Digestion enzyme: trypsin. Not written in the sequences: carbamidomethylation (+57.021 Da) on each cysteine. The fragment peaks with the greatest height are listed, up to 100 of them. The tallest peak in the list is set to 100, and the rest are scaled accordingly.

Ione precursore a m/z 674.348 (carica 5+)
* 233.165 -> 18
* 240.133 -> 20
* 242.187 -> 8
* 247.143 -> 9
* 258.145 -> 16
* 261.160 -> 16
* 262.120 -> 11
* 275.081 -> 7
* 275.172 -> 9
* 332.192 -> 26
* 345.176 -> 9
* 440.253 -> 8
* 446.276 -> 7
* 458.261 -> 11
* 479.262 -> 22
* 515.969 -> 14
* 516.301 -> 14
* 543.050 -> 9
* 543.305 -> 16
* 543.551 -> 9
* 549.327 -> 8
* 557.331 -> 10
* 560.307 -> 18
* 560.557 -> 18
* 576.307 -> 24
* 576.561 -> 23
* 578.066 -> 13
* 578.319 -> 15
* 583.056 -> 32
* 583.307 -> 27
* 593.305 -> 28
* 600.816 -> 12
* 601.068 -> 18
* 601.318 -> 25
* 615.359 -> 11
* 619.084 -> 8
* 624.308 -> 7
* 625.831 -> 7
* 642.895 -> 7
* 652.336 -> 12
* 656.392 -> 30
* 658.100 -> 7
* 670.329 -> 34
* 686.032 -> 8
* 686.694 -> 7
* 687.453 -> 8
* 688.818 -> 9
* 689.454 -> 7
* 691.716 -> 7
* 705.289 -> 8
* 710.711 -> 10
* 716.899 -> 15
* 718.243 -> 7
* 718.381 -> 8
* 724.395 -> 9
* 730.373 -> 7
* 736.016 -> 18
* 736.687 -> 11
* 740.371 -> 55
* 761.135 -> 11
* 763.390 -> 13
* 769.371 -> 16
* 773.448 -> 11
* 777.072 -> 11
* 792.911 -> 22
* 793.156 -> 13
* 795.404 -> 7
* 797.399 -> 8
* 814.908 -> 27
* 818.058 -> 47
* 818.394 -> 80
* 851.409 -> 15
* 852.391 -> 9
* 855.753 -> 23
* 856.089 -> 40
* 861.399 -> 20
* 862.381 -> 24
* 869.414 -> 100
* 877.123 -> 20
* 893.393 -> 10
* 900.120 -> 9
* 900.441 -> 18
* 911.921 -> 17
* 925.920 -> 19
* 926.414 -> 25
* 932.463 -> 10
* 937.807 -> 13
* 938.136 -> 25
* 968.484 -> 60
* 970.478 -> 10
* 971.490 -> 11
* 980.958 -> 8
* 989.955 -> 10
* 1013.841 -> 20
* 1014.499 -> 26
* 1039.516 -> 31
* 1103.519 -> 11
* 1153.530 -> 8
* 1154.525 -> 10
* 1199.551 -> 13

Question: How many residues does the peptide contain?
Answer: Peptide length = 29 residues.

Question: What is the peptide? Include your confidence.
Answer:
1) ISKEVLAGRPLFPHVLCHNCAVEFNFGQK [near certain, 99%]

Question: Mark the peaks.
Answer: 240.133 y4²⁺; 258.145 y2-NH3; 275.172 y2; 332.192 y3; 345.176 int. SKE; 440.253 b4-H2O; 458.261 b4; 479.262 y4; 515.969 b14³⁺; 516.301 b14³⁺ 13C; 557.331 b5; 593.305 y5; 656.392 b12²⁺; 740.371 y6; 773.448 b14²⁺; 777.072 b20³⁺; 851.409 y7-H2O; 852.391 y7-NH3; 862.381 y14²⁺; 869.414 y7; 900.120 y23³⁺; 911.921 y15²⁺; 937.807 y24³⁺; 938.136 y24³⁺ 13C; 968.484 y8; 1013.841 y26³⁺; 1039.516 y9; 1199.551 y10

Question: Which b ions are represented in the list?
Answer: b4, b5, b12, b14 and b20.

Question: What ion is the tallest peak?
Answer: Identity of m/z 869.414: y7 - the last 7 residues (EFNFGQK), charge 1+.